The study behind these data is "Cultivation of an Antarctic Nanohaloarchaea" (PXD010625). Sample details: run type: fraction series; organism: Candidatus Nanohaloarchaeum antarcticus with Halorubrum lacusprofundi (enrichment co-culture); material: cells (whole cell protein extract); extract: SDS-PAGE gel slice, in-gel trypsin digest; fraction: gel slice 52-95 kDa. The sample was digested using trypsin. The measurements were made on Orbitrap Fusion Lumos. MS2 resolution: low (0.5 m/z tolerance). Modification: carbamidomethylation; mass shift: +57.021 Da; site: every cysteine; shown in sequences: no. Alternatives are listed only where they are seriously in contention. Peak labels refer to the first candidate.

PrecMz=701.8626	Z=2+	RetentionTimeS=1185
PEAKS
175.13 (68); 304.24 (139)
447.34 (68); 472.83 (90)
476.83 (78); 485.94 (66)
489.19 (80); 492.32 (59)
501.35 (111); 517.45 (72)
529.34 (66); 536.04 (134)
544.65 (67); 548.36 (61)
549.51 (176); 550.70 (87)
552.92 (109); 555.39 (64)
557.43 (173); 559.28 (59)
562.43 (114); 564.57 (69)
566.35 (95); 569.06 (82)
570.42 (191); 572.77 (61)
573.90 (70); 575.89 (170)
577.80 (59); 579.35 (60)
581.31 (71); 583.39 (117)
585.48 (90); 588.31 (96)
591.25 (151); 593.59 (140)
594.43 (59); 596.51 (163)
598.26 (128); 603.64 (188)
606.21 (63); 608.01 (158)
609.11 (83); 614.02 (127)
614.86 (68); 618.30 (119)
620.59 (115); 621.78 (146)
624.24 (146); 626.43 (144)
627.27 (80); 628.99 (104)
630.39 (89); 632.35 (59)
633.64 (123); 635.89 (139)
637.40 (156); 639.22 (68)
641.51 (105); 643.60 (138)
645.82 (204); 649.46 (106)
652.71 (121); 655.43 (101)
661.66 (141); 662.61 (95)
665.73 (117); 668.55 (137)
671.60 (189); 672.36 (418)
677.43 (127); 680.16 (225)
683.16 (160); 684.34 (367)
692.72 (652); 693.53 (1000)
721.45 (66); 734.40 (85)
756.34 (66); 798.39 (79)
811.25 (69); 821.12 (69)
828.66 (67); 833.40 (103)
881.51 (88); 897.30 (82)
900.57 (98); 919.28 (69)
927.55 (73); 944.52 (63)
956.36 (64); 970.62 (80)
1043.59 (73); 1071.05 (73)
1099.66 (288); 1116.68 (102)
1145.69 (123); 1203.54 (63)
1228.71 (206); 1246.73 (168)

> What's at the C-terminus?
Arginine, written R.

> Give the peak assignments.
692.72 -> precursor-H2O(2+); 1099.66 -> b9; 1228.71 -> b10; 570.42 -> y4; 1246.73 -> y10; 304.24 -> y2; 1145.69 -> y9; 833.40 -> b7; 588.31 -> b5-NH3; 734.40 -> b6; 970.62 -> b8; 798.39 -> y6; 175.13 -> y1

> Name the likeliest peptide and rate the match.
RTPLHEVHEER
Reliability: 0.95

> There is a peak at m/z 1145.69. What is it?
The peak at m/z 1145.69 comes from y9, that is, the last 9 residues (PLHEVHEER), charge 1+.

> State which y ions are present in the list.
y1, y2, y4, y6, y9 and y10.

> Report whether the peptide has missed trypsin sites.
Missed after R1; count 1.

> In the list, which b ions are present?
b6, b7, b8, b9 and b10.